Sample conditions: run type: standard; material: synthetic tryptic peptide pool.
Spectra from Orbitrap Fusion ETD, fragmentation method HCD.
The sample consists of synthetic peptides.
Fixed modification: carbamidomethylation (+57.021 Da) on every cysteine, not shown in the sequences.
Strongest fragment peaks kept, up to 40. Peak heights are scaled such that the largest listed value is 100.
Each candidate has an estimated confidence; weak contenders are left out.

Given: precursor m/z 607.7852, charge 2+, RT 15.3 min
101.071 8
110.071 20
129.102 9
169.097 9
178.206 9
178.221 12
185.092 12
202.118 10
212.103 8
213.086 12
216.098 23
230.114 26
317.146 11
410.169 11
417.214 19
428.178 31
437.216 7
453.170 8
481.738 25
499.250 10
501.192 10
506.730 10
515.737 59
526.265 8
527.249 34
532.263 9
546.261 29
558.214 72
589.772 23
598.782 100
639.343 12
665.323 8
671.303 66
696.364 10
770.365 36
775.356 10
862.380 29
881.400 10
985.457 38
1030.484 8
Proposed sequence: QTSQVIGHEES
Confidence: very strong
Calculated mass: 1213.5575 Da | Mass error: -1.4 ppm | Bond coverage: 6 of 10 | Measured neutral mass: 1213.556 Da | Termini: one end was not made by the enzyme
Annotation:
101.071 8 (a1)
110.071 20 (H immonium)
129.102 9 (?)
169.097 9 (?)
178.206 9 (?)
178.221 12 (?)
185.092 12 (?)
202.118 10 (a2)
212.103 8 (b2-H2O)
213.086 12 (b2-NH3)
216.098 23 (internal-SQ)
230.114 26 (b2)
317.146 11 (b3)
410.169 11 (?)
417.214 19 (b8-H2O++)
428.178 31 (b4-NH3)
437.216 7 (internal-IGHE)
453.170 8 (internal-GHEE)
481.738 25 (b9-H2O++)
499.250 10 (?)
501.192 10 (y4)
506.730 10 (?)
515.737 59 (?)
526.265 8 (b5-H2O)
527.249 34 (b5-NH3)
532.263 9 (?)
546.261 29 (b10-H2O++)
558.214 72 (y5)
589.772 23 (?)
598.782 100 (p-H2O++)
639.343 12 (b6-H2O)
665.323 8 (?)
671.303 66 (y6)
696.364 10 (b7-H2O)
770.365 36 (y7)
775.356 10 (?)
862.380 29 (?)
881.400 10 (y8-NH3)
985.457 38 (y9)
1030.484 8 (?)